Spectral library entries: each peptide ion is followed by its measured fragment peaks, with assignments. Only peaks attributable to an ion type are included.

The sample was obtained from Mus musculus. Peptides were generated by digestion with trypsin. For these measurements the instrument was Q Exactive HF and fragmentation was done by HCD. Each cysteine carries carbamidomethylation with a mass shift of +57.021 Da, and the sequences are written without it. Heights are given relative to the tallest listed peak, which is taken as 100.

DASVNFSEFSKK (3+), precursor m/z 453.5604
'129.103' '100' [y1-H2O]
'159.077' '87' [a2]
'120.081' '62' [immonium F]
'147.113' '58' [y1]
'130.087' '46' [y1-NH3]
'725.385' '22' [y6]
'986.497' '19' [y8]
'509.309' '18' [y4]
'187.072' '16' [b2]
'872.453' '15' [y7]
'362.240' '13' [y3]
'638.353' '11' [y5]
'301.151' '8' [internal SVN]
'256.093' '7' [b3-H2O]
Match probability: 0.99